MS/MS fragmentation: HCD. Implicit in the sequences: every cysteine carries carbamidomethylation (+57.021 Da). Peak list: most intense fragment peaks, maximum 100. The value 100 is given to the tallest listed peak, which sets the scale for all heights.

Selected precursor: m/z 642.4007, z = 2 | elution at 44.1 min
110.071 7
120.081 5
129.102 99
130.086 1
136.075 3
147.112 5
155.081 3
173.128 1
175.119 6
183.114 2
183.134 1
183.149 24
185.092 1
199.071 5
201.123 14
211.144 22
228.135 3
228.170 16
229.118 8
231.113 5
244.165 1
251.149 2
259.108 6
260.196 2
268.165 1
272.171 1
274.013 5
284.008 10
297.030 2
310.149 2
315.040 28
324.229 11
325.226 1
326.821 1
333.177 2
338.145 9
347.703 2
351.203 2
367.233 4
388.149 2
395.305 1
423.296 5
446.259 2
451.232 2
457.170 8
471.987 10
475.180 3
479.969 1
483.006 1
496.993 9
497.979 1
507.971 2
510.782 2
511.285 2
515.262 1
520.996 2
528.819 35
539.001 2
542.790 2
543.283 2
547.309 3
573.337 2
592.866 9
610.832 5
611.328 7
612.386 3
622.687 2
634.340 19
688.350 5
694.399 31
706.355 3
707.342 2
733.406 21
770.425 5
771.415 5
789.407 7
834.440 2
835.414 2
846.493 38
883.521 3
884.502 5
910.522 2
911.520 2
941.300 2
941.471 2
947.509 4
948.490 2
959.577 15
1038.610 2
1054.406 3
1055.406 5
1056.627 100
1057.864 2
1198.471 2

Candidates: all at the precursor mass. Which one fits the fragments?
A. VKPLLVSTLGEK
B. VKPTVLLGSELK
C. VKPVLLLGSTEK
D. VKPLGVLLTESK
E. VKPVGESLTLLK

Answer A: VKPLLVSTLGEK. Per candidate, the matched b and y ions number 13 for A, 8 for B, 8 for C, 8 for D and 9 for E.

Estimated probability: 99%
Assigned peaks:
129.102: y1-H2O
130.086: y1-NH3
147.112: y1
211.144: b2-NH3
228.170: b2
324.229: internal PLL
325.226: b3
333.177: y3
423.296: internal PLLV
446.259: y4
528.819: y10 2+
547.309: y5
592.866: y11 2+
634.340: y6
733.406: y7
846.493: y8
959.577: y9
1038.610: y10-H2O
1056.627: y10